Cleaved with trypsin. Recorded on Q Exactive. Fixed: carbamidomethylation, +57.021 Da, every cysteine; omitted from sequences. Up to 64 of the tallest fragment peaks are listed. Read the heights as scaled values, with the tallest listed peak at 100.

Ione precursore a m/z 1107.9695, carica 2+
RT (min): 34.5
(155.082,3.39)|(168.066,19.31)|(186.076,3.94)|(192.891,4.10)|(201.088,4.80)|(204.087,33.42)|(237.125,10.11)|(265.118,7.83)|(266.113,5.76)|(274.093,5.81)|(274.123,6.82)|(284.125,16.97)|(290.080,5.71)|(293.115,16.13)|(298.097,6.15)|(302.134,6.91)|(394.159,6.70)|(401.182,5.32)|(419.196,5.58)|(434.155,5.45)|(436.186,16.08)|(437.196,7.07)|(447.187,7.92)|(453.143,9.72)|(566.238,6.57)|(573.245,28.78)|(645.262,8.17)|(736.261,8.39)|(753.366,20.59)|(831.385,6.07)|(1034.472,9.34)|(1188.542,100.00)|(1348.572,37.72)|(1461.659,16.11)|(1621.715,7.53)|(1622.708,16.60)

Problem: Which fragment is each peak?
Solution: 436.186 y3 +CEK, 573.245 y4 +H, 1034.472 y9, 1188.542 y11 +PG, 1348.572 y12 +C, 1461.659 y13 +L, 1621.715 y14 +C, 201.088 b2 +EA, 302.134 b3 +T, 284.125 b3-H2O, 447.187 b4-H2O, 736.261 b6-H2O, 155.082 PG internal, 237.125 TY-CO internal, 265.118 TY internal, 274.123 CL internal, 290.080 EC internal, 293.115 YE internal, 298.097 HC internal, 394.159 TYE internal, 434.155 CLC internal, 453.143 YEC internal

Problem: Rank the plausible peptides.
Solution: EATYECLCPGGFSGLHCEK (0.99)

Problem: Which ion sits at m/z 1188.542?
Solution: You are looking at y11 at m/z 1188.542, which corresponds to the last 11 residues (PGGFSGLHCEK), charge 1+.